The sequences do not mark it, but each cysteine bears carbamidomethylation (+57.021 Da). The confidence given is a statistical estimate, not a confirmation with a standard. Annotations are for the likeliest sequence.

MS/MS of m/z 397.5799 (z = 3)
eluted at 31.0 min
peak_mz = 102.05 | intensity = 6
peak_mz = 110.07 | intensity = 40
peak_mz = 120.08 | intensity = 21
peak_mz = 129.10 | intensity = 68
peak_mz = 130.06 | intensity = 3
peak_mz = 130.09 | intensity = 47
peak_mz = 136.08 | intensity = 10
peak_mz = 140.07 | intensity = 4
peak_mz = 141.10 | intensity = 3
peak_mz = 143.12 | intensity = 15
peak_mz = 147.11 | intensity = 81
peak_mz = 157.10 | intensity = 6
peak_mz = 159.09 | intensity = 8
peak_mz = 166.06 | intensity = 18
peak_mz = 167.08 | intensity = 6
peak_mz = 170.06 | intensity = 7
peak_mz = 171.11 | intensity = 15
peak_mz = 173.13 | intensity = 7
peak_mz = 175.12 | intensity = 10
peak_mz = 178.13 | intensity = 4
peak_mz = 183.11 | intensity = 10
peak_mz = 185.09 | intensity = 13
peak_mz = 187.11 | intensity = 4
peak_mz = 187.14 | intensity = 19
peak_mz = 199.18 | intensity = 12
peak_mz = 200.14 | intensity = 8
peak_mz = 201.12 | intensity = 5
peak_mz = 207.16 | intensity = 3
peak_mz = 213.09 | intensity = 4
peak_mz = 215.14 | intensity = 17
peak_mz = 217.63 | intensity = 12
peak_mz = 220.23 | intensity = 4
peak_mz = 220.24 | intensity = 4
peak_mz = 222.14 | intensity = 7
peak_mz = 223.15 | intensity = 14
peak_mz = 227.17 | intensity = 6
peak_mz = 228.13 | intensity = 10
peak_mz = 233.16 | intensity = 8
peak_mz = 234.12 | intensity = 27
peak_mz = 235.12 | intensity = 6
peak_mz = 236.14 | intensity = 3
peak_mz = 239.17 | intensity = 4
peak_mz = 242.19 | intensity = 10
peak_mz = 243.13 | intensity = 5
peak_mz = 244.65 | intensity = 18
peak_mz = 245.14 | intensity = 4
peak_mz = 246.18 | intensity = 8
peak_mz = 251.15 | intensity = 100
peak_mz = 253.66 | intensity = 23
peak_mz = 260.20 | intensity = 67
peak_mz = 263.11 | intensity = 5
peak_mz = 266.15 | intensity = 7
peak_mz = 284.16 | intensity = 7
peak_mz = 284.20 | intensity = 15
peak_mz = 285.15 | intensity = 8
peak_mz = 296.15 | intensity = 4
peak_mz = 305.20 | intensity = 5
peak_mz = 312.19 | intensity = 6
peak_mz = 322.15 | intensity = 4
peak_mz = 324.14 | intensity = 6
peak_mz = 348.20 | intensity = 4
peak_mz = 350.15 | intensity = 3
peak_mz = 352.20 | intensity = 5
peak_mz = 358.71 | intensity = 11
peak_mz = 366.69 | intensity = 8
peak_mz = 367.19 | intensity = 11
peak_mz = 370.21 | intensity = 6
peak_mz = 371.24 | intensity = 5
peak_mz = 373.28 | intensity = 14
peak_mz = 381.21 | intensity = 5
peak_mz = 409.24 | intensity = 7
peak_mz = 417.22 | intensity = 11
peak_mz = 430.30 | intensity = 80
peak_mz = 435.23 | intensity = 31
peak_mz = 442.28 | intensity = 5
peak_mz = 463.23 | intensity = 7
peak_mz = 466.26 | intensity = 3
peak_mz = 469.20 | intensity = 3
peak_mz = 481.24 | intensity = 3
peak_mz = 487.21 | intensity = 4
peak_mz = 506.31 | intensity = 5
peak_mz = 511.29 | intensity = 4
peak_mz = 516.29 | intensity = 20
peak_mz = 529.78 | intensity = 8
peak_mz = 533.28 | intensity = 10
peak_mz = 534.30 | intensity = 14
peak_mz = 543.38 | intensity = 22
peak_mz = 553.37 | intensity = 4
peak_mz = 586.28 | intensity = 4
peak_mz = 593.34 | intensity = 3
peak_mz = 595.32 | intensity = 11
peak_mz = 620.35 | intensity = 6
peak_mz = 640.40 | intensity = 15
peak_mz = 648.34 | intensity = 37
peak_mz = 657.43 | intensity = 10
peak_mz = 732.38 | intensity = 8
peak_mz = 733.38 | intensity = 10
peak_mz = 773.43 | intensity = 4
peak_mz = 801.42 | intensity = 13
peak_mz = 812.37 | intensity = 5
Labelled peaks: 147.11 is y1+ +K | 260.20 is y2+ +L | 373.28 is y3+ +I | 187.14 is y3++ | 430.30 is y4+ +G | 543.38 is y5+ +L | 657.43 is y6+ +N | 251.15 is b2+ +LH | 348.20 is b3+ +P | 435.23 is b4+ +S | 534.30 is b5+ +V | 648.34 is b6+ +N | 129.10 is y1-H2O+ | 130.09 is y1-NH3+ | 242.19 is y2-H2O+ | 640.40 is y6-NH3+ | 417.22 is b4-H2O+ | 516.29 is b5-H2O+ | 801.42 is b8-NH3+ | 223.15 is a2+ | 506.31 is a5+ | 620.35 is a6+ | 143.12 is int. LG-CO | 157.10 is int. PS-CO | 167.08 is int. PS-H2O | 171.11 is int. LG | 185.09 is int. PS | 187.11 is int. SV | 199.18 is int. IL-CO | 200.14 is int. NL-CO | 227.17 is int. IL | 228.13 is int. NL | 235.12 is int. HP | 266.15 is int. PSV-H2O | 284.16 is int. PSV | 284.20 is int. LGI | 285.15 is int. NLG | 511.29 is int. PSVNL | 110.07 is Imm-H
Suggested sequence: LHPSVNLGILK
How sure: 99%
Chemical formula: C55H95N15O14
Calculated mass: 1189.7183 Da
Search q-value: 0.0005
Order not shown by the fragments: L1-H2

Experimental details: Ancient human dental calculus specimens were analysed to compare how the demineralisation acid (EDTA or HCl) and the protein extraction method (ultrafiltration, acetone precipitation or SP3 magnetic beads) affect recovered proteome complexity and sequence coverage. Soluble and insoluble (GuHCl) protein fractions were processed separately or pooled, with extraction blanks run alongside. Recorded for this sample: organism: Homo sapiens; material: ancient dental calculus; protein fraction: insoluble (GuHCl). Digestion protease: trypsin.